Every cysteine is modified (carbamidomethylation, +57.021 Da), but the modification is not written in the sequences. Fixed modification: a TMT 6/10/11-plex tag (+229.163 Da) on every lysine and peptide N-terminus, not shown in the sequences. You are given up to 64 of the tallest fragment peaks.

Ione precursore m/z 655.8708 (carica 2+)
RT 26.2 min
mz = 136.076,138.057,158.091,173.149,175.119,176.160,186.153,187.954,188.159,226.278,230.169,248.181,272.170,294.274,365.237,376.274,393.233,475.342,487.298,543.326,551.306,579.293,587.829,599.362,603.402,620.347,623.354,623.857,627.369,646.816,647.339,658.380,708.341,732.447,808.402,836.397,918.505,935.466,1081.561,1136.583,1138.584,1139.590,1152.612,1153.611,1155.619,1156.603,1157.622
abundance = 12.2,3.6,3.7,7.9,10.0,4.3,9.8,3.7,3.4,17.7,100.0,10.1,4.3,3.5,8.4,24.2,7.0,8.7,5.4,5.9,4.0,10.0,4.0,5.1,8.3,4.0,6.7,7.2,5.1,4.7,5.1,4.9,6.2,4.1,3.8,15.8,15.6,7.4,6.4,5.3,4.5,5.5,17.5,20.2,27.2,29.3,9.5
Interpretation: YGEEQVK
Confidence: 99%
Competing matches: none found
Modifications: only the fixed ones | Monoisotopic mass: 1309.7284 Da | Matched intensity: 47% | Cleavages seen: 5 of 6 | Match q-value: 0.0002 | Protein's organism: Homo sapiens | Neutral mass: 1309.727 Da | Order not fixed by the main ion series: G2-E3
Peaks accounted for: Y immonium 136.076, whole tag 230.169, a1 365.237, y1 376.274, b1 393.233, y2 475.342, a3 551.306, b3 579.293, y3 603.402, b4 708.341, y4 732.447, a5 808.402, b5 836.397, y6 918.505, b6 935.466

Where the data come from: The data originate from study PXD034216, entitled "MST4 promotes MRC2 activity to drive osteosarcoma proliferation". Sample from Homo sapiens. The sample: strain: SaOS-2; material: osteosarcoma cells; tmt mix: MST4 overexpression and empty vector control, three replicates each. Proteolysis: trypsin. Measured on Orbitrap Fusion (HCD).